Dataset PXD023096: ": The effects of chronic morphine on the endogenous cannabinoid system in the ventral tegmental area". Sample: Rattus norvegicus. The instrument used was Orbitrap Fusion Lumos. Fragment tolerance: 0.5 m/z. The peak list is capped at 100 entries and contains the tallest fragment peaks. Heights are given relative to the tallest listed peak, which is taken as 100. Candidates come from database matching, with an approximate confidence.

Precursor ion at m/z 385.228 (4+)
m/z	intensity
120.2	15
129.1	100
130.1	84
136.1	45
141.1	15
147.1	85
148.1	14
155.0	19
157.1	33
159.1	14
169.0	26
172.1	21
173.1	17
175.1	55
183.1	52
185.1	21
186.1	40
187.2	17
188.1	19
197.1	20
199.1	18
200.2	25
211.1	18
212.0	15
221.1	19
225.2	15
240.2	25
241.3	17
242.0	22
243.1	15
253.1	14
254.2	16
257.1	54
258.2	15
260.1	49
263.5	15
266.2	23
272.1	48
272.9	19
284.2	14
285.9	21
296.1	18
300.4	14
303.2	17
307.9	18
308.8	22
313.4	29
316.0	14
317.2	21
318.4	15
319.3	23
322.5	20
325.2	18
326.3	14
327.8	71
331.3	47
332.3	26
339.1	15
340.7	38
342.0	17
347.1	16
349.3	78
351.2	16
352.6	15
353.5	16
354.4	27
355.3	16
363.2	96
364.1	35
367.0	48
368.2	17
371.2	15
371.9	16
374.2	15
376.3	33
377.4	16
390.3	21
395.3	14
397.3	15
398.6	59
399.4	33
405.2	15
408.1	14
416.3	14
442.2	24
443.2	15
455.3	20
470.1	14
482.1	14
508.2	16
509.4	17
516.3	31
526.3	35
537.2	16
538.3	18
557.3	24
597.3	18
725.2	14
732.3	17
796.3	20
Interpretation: KLM[Oxidation]HQAALLGQALK (confidence 0.99)
Modified residues: oxidation on M3
Theoretical neutral mass: 1536.8810 Da
Organism: Rattus norvegicus
Neutral mass: 1536.883 Da
Order not shown by the fragments: K1-H4, G10-Q11
Fragment assignments: y1-H2O 129.1, y1 147.1, b2-NH3 225.2, y2 260.1, b5++ 327.8, y3 331.3, b6++ 363.2, b3-H2O 371.2, y7++ 371.9, b7++ 398.6, b8++ 455.3, y5 516.3, b4 526.3, b7 796.3